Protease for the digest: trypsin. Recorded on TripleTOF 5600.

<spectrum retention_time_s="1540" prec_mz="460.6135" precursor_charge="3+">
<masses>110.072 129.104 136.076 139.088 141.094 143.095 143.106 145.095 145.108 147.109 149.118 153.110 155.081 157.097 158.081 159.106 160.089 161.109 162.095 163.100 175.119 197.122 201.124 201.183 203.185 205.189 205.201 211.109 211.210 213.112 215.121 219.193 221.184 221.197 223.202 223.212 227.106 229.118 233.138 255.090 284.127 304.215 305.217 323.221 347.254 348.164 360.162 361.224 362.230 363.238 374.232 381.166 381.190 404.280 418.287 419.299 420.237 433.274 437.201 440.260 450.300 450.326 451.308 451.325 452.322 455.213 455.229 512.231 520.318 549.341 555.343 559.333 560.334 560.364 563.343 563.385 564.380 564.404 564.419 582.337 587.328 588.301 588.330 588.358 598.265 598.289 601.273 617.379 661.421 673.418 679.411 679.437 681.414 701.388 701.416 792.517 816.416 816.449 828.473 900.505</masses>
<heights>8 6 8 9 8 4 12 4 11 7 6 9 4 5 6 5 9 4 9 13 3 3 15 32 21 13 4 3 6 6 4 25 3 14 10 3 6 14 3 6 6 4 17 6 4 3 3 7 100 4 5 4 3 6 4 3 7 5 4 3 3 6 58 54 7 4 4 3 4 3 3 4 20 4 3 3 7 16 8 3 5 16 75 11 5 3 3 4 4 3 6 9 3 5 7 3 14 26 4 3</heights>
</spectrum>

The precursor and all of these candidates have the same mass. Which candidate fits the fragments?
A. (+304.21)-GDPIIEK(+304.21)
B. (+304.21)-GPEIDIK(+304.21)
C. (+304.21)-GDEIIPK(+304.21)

(+304.21)-GPEIDIK(+304.21), option B.

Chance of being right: 0.95
Ion assignments:
whole tag 305.217
b1 362.230
y1 451.325
internal PEID 455.213
a3 560.334
y2 564.404
b3 588.330
y3-H2O 661.421
a4 673.418
y3 679.437
b4 701.416
y4 792.517
b5 816.449